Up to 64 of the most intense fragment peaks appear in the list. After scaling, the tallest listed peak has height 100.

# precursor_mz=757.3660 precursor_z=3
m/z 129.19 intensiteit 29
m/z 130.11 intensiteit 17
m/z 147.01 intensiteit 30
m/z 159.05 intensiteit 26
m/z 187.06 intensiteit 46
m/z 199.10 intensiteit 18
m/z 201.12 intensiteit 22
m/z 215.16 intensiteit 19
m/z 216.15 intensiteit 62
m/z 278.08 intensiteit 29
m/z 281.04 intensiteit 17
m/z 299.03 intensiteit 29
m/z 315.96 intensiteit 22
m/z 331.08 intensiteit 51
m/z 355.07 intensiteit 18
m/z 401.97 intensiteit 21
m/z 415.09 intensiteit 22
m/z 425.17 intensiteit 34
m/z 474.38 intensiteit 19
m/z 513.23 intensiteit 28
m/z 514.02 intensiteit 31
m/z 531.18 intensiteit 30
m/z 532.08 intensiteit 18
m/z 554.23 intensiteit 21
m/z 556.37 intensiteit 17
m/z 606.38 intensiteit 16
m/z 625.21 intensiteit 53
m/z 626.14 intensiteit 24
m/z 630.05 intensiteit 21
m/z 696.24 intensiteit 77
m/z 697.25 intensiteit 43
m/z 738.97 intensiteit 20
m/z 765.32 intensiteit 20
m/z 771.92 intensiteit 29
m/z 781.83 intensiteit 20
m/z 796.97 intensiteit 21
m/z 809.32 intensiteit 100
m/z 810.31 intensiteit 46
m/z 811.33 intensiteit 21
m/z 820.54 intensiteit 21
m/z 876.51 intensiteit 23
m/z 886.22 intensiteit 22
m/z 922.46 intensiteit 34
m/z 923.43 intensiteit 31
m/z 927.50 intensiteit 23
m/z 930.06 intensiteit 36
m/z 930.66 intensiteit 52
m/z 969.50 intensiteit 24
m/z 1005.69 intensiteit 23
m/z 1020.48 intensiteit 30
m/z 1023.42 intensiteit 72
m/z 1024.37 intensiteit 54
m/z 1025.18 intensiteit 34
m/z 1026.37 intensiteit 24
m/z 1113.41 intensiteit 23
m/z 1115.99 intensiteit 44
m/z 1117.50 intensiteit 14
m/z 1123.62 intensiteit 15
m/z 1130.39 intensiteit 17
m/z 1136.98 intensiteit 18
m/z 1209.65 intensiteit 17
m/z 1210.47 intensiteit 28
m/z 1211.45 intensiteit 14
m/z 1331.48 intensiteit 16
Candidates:
1. SQDAEVGDGTTSVTLLAAEFMK (0.99)
Molecular formula: C96H156N24O37S
Mass error: -1.0 ppm
Bond coverage: 13 of 21
Neutral mass: 2269.076 Da
Fragment ions: 147.01 is y1 +K, 278.08 is y2 +M, 425.17 is y3 +F, 554.23 is y4 +E, 625.21 is y5 +A, 696.24 is y6 +A, 809.32 is y7 +L, 922.46 is y8 +L, 1023.42 is y9 +T, 1209.65 is y11 +SV, 216.15 is b2 +SQ, 331.08 is b3 +D, 531.18 is b5 +AE, 199.10 is b2-17, 1130.39 is b12-18, 1331.48 is b14-17, 626.14 is y5 isotope, 697.25 is y6 isotope, 810.31 is y7 isotope, 1024.37 is y9 isotope

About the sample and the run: The sample comes from Xenopus laevis. Conditions of this sample: material: egg extract; extract: biotinylated H3.3 N-terminal tail peptide pull-down, streptavidin beads. Peptides were generated by digestion with trypsin. Spectra from Orbitrap Fusion, fragmentation method HCD. Expect fragment mass errors of up to 0.5 m/z.